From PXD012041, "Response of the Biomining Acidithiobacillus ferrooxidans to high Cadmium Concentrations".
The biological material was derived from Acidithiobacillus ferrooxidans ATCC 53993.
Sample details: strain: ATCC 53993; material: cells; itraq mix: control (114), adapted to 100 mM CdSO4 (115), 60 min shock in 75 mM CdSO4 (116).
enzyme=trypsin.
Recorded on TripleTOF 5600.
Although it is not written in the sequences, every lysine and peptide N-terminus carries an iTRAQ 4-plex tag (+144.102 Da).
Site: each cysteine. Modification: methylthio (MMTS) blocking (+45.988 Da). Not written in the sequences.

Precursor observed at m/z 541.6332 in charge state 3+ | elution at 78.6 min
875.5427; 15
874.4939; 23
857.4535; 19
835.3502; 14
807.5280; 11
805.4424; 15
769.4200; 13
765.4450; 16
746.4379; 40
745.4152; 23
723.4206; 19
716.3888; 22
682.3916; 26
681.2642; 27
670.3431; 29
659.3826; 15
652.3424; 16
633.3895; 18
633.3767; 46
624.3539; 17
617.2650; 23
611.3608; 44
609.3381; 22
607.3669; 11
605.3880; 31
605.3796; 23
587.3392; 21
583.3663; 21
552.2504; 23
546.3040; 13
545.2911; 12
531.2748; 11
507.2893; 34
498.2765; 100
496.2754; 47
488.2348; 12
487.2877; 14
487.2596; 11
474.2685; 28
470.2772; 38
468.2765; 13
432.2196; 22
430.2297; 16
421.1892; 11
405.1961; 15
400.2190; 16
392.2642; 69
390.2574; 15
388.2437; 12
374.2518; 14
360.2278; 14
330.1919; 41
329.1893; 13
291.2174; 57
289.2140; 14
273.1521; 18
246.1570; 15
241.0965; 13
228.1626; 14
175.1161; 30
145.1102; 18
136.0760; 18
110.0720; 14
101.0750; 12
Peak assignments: 291.2174 y1 +K, 392.2642 y2 +T, 507.2893 y3 +D, 670.3431 y4 +Y, 769.4200 y5 +V, 330.1919 b3 +AGG, 498.2765 b5 +PA, 611.3608 b6 +L, 682.3916 b7 +A, 374.2518 y2-H2O, 652.3424 y4-H2O, 765.4450 b8-H2O, 583.3663 a6, 136.0760 immonium Y, 145.1102 tag ion
Match: AGGPALATAVYDTK, probability 99%
Matched intensity: 35%
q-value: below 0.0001
From protein: ABC transporter substrate-binding protein (DN052_12975, A0A2W1KD37)
Taxon: Acidithiobacillus ferrooxidans
Measured neutral mass: 1621.878 Da